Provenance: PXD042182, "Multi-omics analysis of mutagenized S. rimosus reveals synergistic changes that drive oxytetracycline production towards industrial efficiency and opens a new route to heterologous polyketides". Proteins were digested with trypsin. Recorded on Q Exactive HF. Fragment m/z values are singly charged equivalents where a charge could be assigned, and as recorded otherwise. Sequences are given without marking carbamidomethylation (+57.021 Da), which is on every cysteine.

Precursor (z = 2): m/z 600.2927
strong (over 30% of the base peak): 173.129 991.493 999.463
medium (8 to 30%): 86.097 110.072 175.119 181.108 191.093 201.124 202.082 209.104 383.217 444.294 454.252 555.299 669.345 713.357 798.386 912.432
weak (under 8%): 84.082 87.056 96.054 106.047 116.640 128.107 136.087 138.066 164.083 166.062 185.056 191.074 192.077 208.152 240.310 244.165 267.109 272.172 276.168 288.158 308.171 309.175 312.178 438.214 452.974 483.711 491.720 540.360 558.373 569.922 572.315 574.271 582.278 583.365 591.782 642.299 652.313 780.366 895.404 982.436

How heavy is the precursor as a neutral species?
Taking the proton mass 1.00728 off the m/z and then multiplying by 2 gives 1198.571 Da.

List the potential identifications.
SISNENTAAHR, near certain, 99%

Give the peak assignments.
y1 at 175.119, y2 at 312.178, y3 at 383.217, y4 at 454.252, y5 at 555.299, y6 at 669.345, y7 at 798.386, y8 at 912.432, y9 at 999.463, b2 at 201.124, b3 at 288.158, y6-NH3 at 652.313, y8-NH3 at 895.404, y9-NH3 at 982.436, y9-NH3++ at 491.720, a2 at 173.129, precursor-NH3++ at 591.782, int(AH-CO) at 181.108, int(SN) at 202.082, int(AH) at 209.104, immonium L/I at 86.097, immonium N at 87.056, immonium H at 110.072

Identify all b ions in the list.
b2 and b3.

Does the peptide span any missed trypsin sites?
No site was missed.